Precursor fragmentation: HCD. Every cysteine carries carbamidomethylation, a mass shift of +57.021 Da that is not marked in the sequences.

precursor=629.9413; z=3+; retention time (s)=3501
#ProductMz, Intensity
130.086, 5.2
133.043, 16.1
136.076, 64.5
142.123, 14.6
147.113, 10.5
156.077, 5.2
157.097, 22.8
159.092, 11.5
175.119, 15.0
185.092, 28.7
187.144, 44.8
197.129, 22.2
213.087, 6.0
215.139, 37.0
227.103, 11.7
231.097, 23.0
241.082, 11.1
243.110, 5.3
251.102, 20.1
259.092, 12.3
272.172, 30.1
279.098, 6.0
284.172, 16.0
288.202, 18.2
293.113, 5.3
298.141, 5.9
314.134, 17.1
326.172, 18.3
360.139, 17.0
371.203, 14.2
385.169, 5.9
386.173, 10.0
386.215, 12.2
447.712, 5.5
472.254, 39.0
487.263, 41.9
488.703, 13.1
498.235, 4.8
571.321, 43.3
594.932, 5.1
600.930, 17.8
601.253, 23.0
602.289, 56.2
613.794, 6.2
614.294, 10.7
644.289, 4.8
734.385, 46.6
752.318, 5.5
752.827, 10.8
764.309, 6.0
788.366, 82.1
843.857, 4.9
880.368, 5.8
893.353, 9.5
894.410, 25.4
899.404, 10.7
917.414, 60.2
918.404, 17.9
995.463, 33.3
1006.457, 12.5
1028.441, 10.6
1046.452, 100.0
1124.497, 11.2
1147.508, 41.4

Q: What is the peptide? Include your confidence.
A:
* SPEASEYETCYVTSHK (near certain)

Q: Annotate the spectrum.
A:
  130.09 y1-NH3
  133.04 Imm-C(cam)
  136.08 Imm-Y
  147.11 y1
  157.10 a2
  185.09 b2
  284.17 y2
  298.14 internal PEA
  314.13 b3
  371.20 y3
  385.17 b4
  447.71 y7^2
  472.25 y4
  498.24 y8^2
  571.32 y5
  600.93 y15^3
  601.25 b6
  644.29 y10^2
  734.39 y6
  752.32 y12^2
  764.31 b7
  843.86 y14-NH3^2
  893.35 b8
  894.41 y7
  995.46 y8
  1124.50 y9
Probable second peptide in the scan: ITEEWDTNPR (2+, m/z 630.80): y1 175.12, b2 215.14, y2 272.17, y3 386.22, y4 487.26, y5 602.29, y6 788.37, y7 917.41, y8 1046.45, y9 1147.51